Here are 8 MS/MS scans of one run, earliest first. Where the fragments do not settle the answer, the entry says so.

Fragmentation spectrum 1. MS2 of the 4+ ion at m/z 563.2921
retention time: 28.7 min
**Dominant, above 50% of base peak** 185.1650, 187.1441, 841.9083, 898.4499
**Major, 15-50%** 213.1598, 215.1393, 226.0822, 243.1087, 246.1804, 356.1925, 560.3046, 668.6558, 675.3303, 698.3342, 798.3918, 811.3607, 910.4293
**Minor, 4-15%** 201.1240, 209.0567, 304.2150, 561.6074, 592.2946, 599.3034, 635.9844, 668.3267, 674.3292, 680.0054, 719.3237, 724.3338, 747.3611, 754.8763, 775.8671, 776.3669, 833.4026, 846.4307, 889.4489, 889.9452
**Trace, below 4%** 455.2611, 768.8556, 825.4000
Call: LVNQLSSLPDRNTHN[Deamidated]GQEVK
ID confidence: 98%
Alternatives: none close
Matched peaks:
185.1650,a2
841.9083,y15^2
898.4499,y16^2
698.3342,y12^2
243.1087,internal NQ
560.3046,y5
798.3918,y14^2
213.1598,b2
675.3303,y6
356.1925,internal NQL
246.1804,y2
561.6074,y15^3
680.0054,y18^3
833.4026,y15-NH3^2
754.8763,y13^2
889.9452,y16-NH3^2
889.4489,y16-H2O^2
599.3034,y16^3
592.2946,y10^2
201.1240,internal LS
455.2611,b4

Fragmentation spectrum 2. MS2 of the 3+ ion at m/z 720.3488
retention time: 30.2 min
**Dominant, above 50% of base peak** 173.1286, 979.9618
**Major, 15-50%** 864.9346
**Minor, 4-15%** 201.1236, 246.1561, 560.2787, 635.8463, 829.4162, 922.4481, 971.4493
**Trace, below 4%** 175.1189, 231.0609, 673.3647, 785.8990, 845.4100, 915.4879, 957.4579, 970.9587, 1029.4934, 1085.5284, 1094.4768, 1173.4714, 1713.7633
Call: TVN[Deamidated]DASQGDRQAELINAEAR
ID confidence: 99%
Alternatives: none close
Matched peaks:
979.9618,y18^2
173.1286,a2
864.9346,y16^2
201.1236,b2
922.4481,y17^2
971.4493,y18-NH3^2
829.4162,y15^2
635.8463,y11^2
246.1561,y2
560.2787,y5
673.3647,y6
970.9587,y18-H2O^2
785.8990,y14^2
231.0609,internal N[Deamidated]D
175.1189,y1
1029.4934,y19^2
915.4879,y8

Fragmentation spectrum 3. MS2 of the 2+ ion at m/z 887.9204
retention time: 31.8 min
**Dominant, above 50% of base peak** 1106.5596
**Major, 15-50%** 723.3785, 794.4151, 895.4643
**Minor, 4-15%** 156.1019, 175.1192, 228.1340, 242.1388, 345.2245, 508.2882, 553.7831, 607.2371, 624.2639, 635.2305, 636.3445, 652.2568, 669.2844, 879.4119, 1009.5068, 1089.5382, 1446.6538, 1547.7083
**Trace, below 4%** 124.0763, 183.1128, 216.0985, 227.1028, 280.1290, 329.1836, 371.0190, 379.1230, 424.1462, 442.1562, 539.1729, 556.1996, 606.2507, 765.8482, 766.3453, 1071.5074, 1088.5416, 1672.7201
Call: LNTD[Dehydrated]ENPNTASQYGIR
ID confidence: 80%
Alternatives: LNTDE[Dehydrated]NPNTASQYGIR, 10%
Matched peaks (best match):
1106.5596,y10
723.3785,y6
794.4151,y7
895.4643,y8
1089.5382,y10-NH3
1009.5068,y9
508.2882,y4
669.2844,b6
175.1192,y1
345.2245,y3
652.2568,b6-NH3
1547.7083,y14
553.7831,y10^2
228.1340,b2
636.3445,y5
1446.6538,y13
879.4119,prec-NH3^2
442.1562,internal NTD[Dehydrated]E
1088.5416,y10-H2O
766.3453,y14-NH3^2 M+1
765.8482,y14-NH3^2
329.1836,b3
216.0985,internal NT

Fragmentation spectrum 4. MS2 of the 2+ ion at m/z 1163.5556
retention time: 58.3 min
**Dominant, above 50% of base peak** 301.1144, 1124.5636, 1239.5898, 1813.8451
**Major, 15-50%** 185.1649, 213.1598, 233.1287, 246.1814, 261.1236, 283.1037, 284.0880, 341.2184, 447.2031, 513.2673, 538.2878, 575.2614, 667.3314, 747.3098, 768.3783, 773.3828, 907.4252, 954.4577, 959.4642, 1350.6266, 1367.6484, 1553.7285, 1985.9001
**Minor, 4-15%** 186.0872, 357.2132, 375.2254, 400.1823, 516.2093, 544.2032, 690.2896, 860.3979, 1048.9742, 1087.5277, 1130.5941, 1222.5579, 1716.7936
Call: LVQGDPYWQN[Deamidated]GIWTEYEVK
ID confidence: 99%
Alternatives: none close
Matched peaks:
1239.5898,y10
301.1144,internal QGD
1813.8451,y14
1124.5636,y9
1367.6484,y11
954.4577,y7
1553.7285,y12
1350.6266,y11-NH3
185.1649,a2
538.2878,y4
768.3783,y6
907.4252,y14^2
513.2673,b5
341.2184,b3
261.1236,internal PY
213.1598,b2
447.2031,internal PYW
246.1814,y2
667.3314,y5
773.3828,b7
233.1287,internal PY-CO
575.2614,internal PYWQ
959.4642,b8
1985.9001,y16
747.3098,internal PYWQN[Deamidated]G
690.2896,internal PYWQN[Deamidated]
186.0872,internal QG
1048.9742,y17-NH3^2
400.1823,internal VQGD
357.2132,y3-H2O
1716.7936,y13
375.2254,y3
1222.5579,y10-NH3
1087.5277,b9

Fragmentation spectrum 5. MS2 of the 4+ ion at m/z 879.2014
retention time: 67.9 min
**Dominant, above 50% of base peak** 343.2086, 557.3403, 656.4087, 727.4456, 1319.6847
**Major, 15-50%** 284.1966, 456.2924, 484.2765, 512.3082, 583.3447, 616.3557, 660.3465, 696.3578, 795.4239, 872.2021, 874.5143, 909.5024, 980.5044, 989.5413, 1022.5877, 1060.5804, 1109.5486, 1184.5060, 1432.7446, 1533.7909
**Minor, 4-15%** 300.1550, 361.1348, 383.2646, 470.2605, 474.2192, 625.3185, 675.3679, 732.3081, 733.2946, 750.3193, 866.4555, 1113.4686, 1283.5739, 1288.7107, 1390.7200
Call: LAVVEAPTQIENDEGEAVITGSDLADFAVTIPAR via the M+2 peak
ID confidence: 98%
Alternatives: none close
Matched peaks:
343.2086,y3
557.3403,y5
656.4087,y6
727.4456,y7
989.5413,y9
583.3447,b6
456.2924,y4
1060.5804,y10
874.5143,y8
284.1966,b3
1022.5877,b10
909.5024,b9
512.3082,b5
1533.7909,y15
1432.7446,y14
383.2646,b4
361.1348,internal TGSD
300.1550,internal VEA

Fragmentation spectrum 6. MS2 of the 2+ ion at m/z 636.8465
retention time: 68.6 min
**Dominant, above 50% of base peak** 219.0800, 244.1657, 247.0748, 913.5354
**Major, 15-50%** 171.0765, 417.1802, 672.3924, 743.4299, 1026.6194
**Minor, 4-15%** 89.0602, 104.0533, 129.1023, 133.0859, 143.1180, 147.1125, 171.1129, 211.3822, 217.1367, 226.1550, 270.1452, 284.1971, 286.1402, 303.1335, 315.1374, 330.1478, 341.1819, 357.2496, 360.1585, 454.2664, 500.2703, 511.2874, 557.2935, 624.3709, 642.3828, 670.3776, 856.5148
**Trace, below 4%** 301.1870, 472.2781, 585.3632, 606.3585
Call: DMLGLASS[Formyl]LLPK
ID confidence: 60%
Alternatives: DMLGLAS[Formyl]SLLPK, 25%
Matched peaks (best match):
219.0800,a2
247.0748,b2
244.1657,y2
913.5354,y9
743.4299,y7
672.3924,y6
417.1802,b4
1026.6194,y10
856.5148,y8
360.1585,b3
357.2496,y3
226.1550,y2-H2O
129.1023,y1-H2O
171.1129,internal LG
104.0533,imm M
284.1971,internal LGL
147.1125,y1
143.1180,internal LG-CO
585.3632,y5

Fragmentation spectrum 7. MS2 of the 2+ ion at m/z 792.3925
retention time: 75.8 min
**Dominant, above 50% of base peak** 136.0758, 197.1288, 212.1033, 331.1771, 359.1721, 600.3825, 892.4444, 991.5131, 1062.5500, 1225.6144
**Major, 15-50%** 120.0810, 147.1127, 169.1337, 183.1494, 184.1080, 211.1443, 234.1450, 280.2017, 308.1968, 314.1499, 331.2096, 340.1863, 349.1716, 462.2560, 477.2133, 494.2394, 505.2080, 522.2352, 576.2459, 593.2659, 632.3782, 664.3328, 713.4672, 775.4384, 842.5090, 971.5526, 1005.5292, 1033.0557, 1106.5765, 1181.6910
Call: [Delta:H(2)C(2)]-QGFYAVVEAMIDSK
ID confidence: 90%
Alternatives: none close
Matched peaks:
359.1721,b3
892.4444,y8
331.1771,a3
991.5131,y9
212.1033,b2
1062.5500,y10
136.0758,imm Y
1225.6144,y11
522.2352,b4
576.2459,b5-NH3
593.2659,b5
664.3328,y6
234.1450,y2
505.2080,b4-NH3
349.1716,y3
120.0810,imm F
462.2560,y4
494.2394,a4
184.1080,a2
147.1127,y1

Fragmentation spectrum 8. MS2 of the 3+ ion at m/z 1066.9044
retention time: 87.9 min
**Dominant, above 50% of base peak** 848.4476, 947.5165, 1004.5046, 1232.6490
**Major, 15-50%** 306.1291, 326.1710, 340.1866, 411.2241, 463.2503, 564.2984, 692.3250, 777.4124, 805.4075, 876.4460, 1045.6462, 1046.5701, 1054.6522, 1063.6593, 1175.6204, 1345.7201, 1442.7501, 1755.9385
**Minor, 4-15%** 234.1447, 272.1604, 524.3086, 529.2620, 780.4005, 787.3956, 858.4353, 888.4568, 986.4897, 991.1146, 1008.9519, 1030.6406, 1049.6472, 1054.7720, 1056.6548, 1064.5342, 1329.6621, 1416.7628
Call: SALEQYLAQPDLLPLEAIGEVVANVTTQSK via the M+1 peak
ID confidence: 99%
Alternatives: none close
Matched peaks:
1232.6490,y12
947.5165,y9
1004.5046,b9
848.4476,y8
777.4124,y7
340.1866,internal PLE
411.2241,internal PLEA
1755.9385,y17
876.4460,b8
805.4075,b7
692.3250,b6
326.1710,internal PDL
1442.7501,b13
1175.6204,y11
564.2984,y5
1345.7201,y13
463.2503,y4
234.1447,y2
1416.7628,y14
524.3086,internal PLEAI
787.3956,b7-H2O
858.4353,b8-H2O
986.4897,b9-H2O
529.2620,b5
272.1604,b3
1329.6621,b12

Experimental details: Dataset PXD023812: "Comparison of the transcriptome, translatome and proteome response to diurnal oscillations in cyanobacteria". In terms of species, the sample is from Synechocystis sp. PCC 6803 substr. GT-I. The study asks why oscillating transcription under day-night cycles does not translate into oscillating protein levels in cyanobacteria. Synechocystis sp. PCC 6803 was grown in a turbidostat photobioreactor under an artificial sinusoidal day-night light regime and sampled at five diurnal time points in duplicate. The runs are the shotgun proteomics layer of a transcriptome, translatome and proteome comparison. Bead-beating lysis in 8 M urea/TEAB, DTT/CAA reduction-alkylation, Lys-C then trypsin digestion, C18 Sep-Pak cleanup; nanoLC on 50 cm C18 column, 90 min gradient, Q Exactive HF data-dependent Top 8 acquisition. Sample details: strain: PCC 6803 substrain GT-I; material: cells; medium: BG-11; setting: turbidostat photobioreactor, artificial day-night light regime, 7% CO2. The digest was prepared with trypsin. For these measurements the instrument was Q Exactive HF and fragmentation was done by HCD.